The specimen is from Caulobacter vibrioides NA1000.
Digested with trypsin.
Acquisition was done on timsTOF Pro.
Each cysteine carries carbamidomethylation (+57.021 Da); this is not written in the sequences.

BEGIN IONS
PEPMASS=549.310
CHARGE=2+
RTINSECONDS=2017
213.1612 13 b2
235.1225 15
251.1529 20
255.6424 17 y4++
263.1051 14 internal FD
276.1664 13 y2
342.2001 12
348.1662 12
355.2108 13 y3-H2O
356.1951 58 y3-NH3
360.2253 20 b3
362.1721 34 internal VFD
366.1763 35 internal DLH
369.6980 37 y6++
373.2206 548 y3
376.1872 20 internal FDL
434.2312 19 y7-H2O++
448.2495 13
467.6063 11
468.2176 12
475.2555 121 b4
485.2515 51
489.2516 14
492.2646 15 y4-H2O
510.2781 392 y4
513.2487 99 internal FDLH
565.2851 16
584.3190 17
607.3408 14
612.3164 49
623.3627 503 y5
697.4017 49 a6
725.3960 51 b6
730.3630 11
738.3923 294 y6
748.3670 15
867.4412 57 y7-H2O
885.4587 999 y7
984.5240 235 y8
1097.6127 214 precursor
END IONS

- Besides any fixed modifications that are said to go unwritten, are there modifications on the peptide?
  No, none.

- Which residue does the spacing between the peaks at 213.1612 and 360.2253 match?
  They sit 147.0641 apart, and that matches phenylalanine (F) (residue mass 147.0684).

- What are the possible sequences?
  LVFDLHPTR
Conf.: 99%
Other candidates: none in contention

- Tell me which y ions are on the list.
  y2, y3, y4, y5, y6, y7 and y8.